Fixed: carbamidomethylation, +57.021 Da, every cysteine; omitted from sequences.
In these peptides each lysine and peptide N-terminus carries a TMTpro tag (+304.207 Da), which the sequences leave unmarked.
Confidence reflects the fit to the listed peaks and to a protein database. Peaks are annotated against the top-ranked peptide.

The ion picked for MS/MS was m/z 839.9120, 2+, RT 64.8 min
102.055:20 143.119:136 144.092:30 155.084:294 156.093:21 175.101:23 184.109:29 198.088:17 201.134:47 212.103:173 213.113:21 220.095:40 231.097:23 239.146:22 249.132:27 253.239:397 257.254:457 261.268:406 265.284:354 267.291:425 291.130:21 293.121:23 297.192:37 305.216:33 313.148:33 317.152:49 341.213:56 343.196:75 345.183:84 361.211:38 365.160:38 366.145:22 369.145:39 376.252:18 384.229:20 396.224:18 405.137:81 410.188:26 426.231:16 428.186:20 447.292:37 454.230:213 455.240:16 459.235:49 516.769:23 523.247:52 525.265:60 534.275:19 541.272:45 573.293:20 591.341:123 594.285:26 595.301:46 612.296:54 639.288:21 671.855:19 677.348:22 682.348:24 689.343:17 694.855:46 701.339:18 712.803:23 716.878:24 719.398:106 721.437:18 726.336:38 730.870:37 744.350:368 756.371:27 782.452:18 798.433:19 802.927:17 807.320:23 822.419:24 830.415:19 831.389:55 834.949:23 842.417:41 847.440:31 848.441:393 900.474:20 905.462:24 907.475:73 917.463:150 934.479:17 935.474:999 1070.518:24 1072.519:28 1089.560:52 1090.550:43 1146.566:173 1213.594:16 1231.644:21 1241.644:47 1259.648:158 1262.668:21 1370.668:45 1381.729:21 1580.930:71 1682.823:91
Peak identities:
mz,ion
220.095,y2
291.130,y3
744.350,y8
831.389,y9
376.252,b1
447.292,b2
591.341,b4
719.398,b5
848.441,b6
935.474,b7
1089.560,b9
1146.566,b10
1259.648,b11
726.336,y8-H2O
917.463,b7-H2O
1072.519,b9-NH3
1241.644,b11-H2O
1370.668,b12-H2O
907.475,a7
212.103,internal-PGG
454.230,internal-PGGLE
525.265,internal-PGGLEA
102.055,Imm-E
305.216,intact tag
Suggested sequence: AAGSQESPGGLEASN [0.99]
Calculated mass: 1677.8130 Da | Precursor mass error: -2.1 ppm | Share of listed intensity explained: 42% | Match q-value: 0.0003 | Cleavage: one end was not made by the enzyme

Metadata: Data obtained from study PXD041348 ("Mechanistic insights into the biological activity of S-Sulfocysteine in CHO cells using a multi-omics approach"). In terms of species, the sample is from Cricetulus griseus. Experimental condition: run type: fraction series; strain: CHO-K1 GS; material: cells; extract: tryptic peptides, high pH reversed-phase fraction; fraction: fraction 1. Proteolysis: trypsin. Source instrument: timsTOF Pro.